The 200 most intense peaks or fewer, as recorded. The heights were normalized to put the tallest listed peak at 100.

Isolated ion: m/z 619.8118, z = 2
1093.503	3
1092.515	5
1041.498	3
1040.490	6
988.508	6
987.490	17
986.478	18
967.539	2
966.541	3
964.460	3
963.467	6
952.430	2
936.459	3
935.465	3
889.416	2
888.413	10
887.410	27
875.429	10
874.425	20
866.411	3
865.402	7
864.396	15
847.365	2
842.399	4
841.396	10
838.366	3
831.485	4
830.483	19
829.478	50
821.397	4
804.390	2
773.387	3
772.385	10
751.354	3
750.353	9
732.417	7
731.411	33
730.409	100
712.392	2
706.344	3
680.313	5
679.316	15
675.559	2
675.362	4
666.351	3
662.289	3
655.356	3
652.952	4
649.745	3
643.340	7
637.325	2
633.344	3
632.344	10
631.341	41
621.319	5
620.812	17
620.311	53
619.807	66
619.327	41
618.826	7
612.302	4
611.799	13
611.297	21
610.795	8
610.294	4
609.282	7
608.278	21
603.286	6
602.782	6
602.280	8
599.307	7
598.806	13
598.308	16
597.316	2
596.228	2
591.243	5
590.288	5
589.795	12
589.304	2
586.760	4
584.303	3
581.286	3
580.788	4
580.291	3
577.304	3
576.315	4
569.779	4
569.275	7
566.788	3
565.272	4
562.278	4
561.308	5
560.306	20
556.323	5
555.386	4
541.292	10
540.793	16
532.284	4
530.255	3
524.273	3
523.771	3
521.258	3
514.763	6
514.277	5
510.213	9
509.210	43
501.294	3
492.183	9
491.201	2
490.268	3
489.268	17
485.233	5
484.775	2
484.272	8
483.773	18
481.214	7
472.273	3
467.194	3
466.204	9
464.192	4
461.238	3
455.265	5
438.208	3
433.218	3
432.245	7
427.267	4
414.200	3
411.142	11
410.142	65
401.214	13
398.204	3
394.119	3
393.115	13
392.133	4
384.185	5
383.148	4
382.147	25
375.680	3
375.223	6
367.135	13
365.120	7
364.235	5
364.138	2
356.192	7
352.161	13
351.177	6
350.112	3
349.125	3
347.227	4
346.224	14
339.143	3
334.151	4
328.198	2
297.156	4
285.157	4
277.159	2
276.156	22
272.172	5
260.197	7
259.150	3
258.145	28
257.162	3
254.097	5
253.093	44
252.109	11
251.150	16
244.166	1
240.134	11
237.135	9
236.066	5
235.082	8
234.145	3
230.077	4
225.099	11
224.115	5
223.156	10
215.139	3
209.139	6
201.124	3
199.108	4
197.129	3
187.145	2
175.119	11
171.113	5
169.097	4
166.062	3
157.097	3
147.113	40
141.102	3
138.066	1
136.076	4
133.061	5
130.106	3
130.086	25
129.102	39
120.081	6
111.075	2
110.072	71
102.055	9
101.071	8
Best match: [Carbamyl]-DNHVVAAGGVEK (confident, 99%)
Modified residues: carbamylation on the N-terminus
Elemental formula: C51H83N17O19
Share of listed intensity explained: 60%
Source protein: Nicotinate-nucleotide pyrophosphorylase [carboxylating] (QPRT, Q15274)
Protein's organism: Homo sapiens
Observed mass: 1237.609 Da
Labelled peaks: imm. E = 102.055 | imm. H = 110.072 | imm. H 13C = 111.075 | y1-H2O = 129.102 | y1-NH3 = 130.086 | y1-H2O 13C = 130.106 | y1 = 147.113 | internal GV = 157.097 | internal VA = 171.113 | internal HV-CO = 209.139 | internal NH-CO = 224.115 | internal HV = 237.135 | internal NH = 252.109 | y2-H2O = 258.145 | y2-H2O 13C = 259.150 | y2 = 276.156 | y2 13C = 277.159 | internal AGGV = 285.157 | internal NHV = 351.177 | y3 = 375.223 | b7(2+) = 375.680 | a3 = 382.147 | a3 13C = 383.148 | b3-H2O = 392.133 | b3-NH3 = 393.115 | b3-NH3 13C = 394.119 | b3 = 410.142 | b3 13C = 411.142 | y4 = 432.245 | a4 = 481.214 | y10(2+) = 483.773 | y10(2+) 13C = 484.272 | y10(2+) 13C2 = 484.775 | y5 = 489.268 | y5 13C = 490.268 | b4-H2O = 491.201 | b4-NH3 = 492.183 | b4 = 509.210 | b4 13C = 510.213 | y11-NH3(2+) = 532.284 | y11(2+) = 540.793 | y11(2+) 13C = 541.292 | y6 = 560.306 | y6 13C = 561.308 | b5 = 608.278 | b5 13C = 609.282 | precursor-NH3(2+) = 611.297 | precursor-NH3(2+) 13C = 611.799 | precursor-NH3(2+) 13C2 = 612.302 | precursor(2+) = 619.807 | precursor(2+) 13C = 620.311 | precursor(2+) 13C2 = 620.812 | precursor(2+) 13C3 = 621.319 | y7 = 631.341 | y7 13C = 632.344 | y7 13C2 = 633.344 | b6-NH3 = 662.289 | b6 = 679.316 | y8-H2O = 712.392 | y8 = 730.409 | y8 13C = 731.411 | y8 13C2 = 732.417 | b7 = 750.353 | b7 13C = 751.354 | y9 = 829.478 | y9 13C = 830.483 | y9 13C2 = 831.485 | b9-NH3 = 847.365 | b9 = 864.396 | b9 13C = 865.402 | b9 13C2 = 866.411 | a10 = 935.465 | b10 = 963.467 | y10 = 966.541 | y10 13C = 967.539 | b11 = 1092.515

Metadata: The sample under study is from Homo sapiens. Recorded for this sample: material: cell line; strain: KURAMOCHI. The protein sample was treated with trypsin for digestion. Fragmentation was done with HCD.